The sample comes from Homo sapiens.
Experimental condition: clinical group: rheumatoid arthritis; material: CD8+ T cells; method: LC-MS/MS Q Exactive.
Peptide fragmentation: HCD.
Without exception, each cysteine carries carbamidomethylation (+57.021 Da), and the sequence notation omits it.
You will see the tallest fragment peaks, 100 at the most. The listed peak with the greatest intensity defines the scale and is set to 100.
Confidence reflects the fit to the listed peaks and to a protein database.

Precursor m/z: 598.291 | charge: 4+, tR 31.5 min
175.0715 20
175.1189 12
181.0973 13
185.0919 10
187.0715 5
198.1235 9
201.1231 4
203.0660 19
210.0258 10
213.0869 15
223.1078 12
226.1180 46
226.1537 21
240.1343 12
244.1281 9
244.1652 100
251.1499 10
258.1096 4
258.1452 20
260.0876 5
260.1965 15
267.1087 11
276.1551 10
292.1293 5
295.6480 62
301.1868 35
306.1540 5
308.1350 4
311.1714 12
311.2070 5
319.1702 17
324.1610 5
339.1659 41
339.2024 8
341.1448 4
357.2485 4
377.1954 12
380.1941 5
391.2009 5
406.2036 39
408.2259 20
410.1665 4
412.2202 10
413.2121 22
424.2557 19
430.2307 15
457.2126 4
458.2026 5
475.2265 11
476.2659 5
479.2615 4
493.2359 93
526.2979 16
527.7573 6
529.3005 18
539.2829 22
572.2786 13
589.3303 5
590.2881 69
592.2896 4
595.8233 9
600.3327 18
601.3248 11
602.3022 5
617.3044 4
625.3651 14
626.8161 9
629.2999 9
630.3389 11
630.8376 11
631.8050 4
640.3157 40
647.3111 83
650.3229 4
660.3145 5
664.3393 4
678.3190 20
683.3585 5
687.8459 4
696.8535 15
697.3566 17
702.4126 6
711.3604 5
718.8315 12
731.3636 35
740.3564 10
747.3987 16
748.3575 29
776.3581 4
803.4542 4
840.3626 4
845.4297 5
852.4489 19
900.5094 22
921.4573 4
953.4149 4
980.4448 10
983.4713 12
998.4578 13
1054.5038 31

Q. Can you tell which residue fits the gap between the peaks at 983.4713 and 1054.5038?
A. gap=71.0325; residue=alanine (A); residue mass=71.0371

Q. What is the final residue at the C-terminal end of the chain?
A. Residue: arginine (R).

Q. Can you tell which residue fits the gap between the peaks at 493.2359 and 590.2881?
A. That is a gap of 97.0522, so it matches proline (P) (residue mass 97.0528).

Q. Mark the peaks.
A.
y1 +R	175.12
y3 +SG	319.17
y4 +S	406.20
y5 +S	493.24
y6 +P	590.29
y6++	295.65
y7 +G	647.31
y7++	324.16
y8 +T	748.36
y10 +SY	998.46
y18+++	617.30
b2 +SD	203.07
b3 +G	260.09
b7	678.32
b10 +PAH	983.47
b11 +A	1054.50
b11++	527.76
b13++ +PQ	640.32
b14++ +I	696.85
y5-H2O	475.23
y6-H2O	572.28
y7-H2O	629.30
y10-H2O	980.44
b5-H2O	410.17
b7-H2O	660.31
b13-NH3++	631.81
b14-H2O++	687.85
b15-H2O++	731.36
a2	175.07
a7	650.32
PS internal	185.09
PQ-CO internal	198.12
IS internal	201.12
PQ internal	226.12
LH internal	251.15
HPA internal	306.15
PQI internal	339.20
DGPA internal	341.14
PAHA internal	377.20
PAHAPQ internal	602.30
b14++ M+1	697.36

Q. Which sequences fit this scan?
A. SDGPALHPAHAPQISYTGPSSSGR
Match probability: 99%
Alternative assignments: none

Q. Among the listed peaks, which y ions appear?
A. y1, y3, y4, y5, y6, y7, y8, y10 and y18.

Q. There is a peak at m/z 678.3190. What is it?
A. The peak at m/z 678.3190 is the ion b7, which here means the first 7 residues (SDGPALH), charge 1+.

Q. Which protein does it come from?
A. Cytoplasmic protein NCK2 (NCK2, O43639), residues 256 to 279.

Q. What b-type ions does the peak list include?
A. b2, b3, b7, b10, b11, b13 and b14.